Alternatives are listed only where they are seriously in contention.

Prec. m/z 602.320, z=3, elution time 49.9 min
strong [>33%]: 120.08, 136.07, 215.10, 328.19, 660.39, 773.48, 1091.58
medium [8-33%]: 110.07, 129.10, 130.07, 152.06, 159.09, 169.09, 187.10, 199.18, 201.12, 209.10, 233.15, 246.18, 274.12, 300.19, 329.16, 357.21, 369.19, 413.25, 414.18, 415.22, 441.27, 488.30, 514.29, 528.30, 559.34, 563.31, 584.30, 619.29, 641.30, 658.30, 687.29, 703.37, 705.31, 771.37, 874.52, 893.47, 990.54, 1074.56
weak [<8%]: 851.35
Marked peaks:
246.18,y2+ +VK
488.30,y4+ +LE
559.34,y5+ +A
660.39,y6+ +T
773.48,y7+ +I
874.52,y8+ +T
1091.58,y10+ +GC[+57.0215]
215.10,b2+ +VD
328.19,b3+ +I
441.27,b4+ +I
528.30,b5+ +S
129.10,y1-H2O+
357.21,y3-H2O+
1074.56,y10-NH3+
300.19,a3+
415.22,TALE internal
159.09,Imm-W
Potential peptides:
1) VDIISWGC[+57.0215]TITALEVK (almost certain)
PTMs: carbamidomethylation on C8; Molecular formula: C81H133N19O25S; Calculated monoisotopic mass: 1803.9441 Da; Explained intensity: 47%; Cleavages seen: 11 of 15; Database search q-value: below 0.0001; Source protein: Galactose mutarotase (GALM, Q96C23); Location: 31-46; Protein's organism: Homo sapiens

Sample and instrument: Organisms in this study: Homo sapiens and Trypanosoma cruzi cruzi. Digest: trypsin. Instrument = TripleTOF 6600.